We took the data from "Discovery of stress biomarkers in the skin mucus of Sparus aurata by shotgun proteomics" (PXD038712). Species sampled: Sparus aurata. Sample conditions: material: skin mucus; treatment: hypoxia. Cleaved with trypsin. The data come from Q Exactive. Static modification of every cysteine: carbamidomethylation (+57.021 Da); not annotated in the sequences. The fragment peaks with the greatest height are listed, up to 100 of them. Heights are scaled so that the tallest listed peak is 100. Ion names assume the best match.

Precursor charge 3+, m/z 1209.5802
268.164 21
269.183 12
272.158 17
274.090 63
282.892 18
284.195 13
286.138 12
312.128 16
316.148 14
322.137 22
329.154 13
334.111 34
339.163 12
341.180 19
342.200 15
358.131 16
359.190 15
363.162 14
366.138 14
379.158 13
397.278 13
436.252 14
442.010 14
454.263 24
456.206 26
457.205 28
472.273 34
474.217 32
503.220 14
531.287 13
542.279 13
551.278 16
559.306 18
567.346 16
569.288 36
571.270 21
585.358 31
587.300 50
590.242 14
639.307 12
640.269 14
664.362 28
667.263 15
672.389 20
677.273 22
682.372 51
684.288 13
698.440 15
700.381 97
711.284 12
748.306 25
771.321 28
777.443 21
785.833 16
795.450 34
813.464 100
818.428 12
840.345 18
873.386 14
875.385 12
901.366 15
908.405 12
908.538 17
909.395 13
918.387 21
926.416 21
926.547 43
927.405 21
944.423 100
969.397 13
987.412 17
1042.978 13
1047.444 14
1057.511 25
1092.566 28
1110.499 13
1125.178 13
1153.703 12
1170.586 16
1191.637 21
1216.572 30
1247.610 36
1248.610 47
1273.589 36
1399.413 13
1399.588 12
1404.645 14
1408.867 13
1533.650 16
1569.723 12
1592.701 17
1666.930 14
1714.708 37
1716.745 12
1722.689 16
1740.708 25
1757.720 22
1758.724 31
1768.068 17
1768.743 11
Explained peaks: y(2) 339.163, y(6) 684.288, y(7) 771.321, y(8) 918.387, y(15) 1757.720, b(3) 316.148, b(5) 474.217, b(6) 587.300, b(7) 700.381, b(8) 813.464, b(9) 926.547, y(2)-NH3 322.137, y(3)-NH3 379.158, y(6)-NH3 667.263, y(8)-NH3 901.366, y(15)-NH3 1740.708, b(5)-H2O 456.206, b(6)-H2O 569.288, b(7)-H2O 682.372, b(8)-H2O 795.450, b(9)-H2O 908.538, a(6) 559.306, a(7) 672.389, PVA internal 268.164, TGL internal 272.158, GLL internal 284.195, NGR(+0.98) internal 329.154, ISTG internal 359.190, QFS internal 363.162, GLLL internal 397.278, PVASTD internal 571.270, y(15) iso1 1758.724
Likeliest peptide: DISTGLLLLPVASTDTSNAPSYSNYQFSSSNGR(+0.98)Y [about even]
Precursor neutral mass: 3625.719 Da